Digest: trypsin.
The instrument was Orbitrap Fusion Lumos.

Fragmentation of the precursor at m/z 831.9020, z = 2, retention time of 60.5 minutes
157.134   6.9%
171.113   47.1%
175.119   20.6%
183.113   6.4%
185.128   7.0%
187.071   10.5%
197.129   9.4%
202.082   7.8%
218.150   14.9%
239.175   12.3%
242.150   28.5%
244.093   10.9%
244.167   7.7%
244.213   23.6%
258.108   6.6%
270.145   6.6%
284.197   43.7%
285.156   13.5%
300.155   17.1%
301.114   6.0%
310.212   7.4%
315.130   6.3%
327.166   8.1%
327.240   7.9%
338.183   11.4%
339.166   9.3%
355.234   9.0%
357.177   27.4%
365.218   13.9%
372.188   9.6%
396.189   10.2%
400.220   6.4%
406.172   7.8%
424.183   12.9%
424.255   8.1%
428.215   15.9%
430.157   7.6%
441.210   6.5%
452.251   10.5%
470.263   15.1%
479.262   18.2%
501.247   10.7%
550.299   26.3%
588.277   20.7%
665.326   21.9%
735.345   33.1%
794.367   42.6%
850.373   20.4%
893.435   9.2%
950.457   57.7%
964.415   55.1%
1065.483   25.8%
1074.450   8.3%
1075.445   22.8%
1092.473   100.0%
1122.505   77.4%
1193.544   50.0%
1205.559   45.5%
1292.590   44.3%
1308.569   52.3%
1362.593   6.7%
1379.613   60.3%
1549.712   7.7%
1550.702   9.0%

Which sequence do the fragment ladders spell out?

Charge 2+ and m/z 831.9020 put the neutral mass of the precursor at 1661.789 Da.

The y ladder begins at 19.018 (water plus a proton) and is read from the C-terminus:
y2 218.150: +199.132 = a gap that may be A + K (this step gives no order)
y3 365.218: +147.068 = F
y4 479.262: +114.044 = N
y5 550.299: +71.037 = A
y6 665.326: +115.027 = D
y7 794.367: +129.041 = E
y8 893.435: +99.068 = V
y9 950.457: +57.022 = G
y10 1065.483: +115.026 = D
y11 1122.505: +57.022 = G
y12 1193.544: +71.039 = A
y13 1308.569: +115.025 = D
y14 1379.613: +71.044 = A
y16 1549.712: +170.099 = a gap that may be A + V, or G + L/I (this step gives no order)
How far from the last y ion to MH+? 113.08 = L/I

From the N-terminus, the b series, with one proton (1.007) as its origin:
b2 171.113: +170.106 = a gap that may be A + V, or G + L/I (this step gives no order)
b3 284.197: +113.084 = L/I
b4 355.234: +71.037 = A
b5 470.263: +115.029 = D

Given the precursor mass, the b ion at 171.113 and the y ion at 1549.712 break bonds that are 57.02 apart: G

Together the steps give LGLADAGDGVEDANF(199.132 Da), with each open stretch written as its mass. L stands for leucine or isoleucine, which have the same mass.

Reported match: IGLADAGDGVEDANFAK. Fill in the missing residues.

AK accounts for the 199.132 gap (calc. 199.132).
The whole peptide comes to 1661.790 Da, against 1661.789 measured.

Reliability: high, 99%
Annotation: 157.13 -> internal LA-CO, 171.11 -> b(2), 185.13 -> internal LA, 187.07 -> internal AD, 218.15 -> y(2), 242.15 -> internal GLA, 244.09 -> internal DAG, 258.11 -> internal ADA, 284.20 -> b(3), 300.16 -> internal LAD, 301.11 -> internal DAN, 315.13 -> internal ADAG, 327.24 -> a(4), 355.23 -> b(4), 357.18 -> internal GLAD, 365.22 -> y(3), 430.16 -> internal EDAN, 452.25 -> b(5)-H2O, 470.26 -> b(5), 479.26 -> y(4), 550.30 -> y(5), 665.33 -> y(6), 794.37 -> y(7), 893.44 -> y(8), 950.46 -> y(9), 1065.48 -> y(10), 1122.51 -> y(11), 1193.54 -> y(12), 1308.57 -> y(13), 1362.59 -> y(14)-NH3, 1379.61 -> y(14), 1549.71 -> y(16), 1550.70 -> y(16) isotope
Likely also present: LGNSSIQNDFSYYR (2+), giving 175.12 -> y(1), 285.16 -> b(3), 338.18 -> y(2), 372.19 -> b(4), 501.25 -> y(3), 588.28 -> y(4), 735.35 -> y(5), 850.37 -> y(6), 964.42 -> y(7), 1092.47 -> y(8), 1205.56 -> y(9), 1292.59 -> y(10)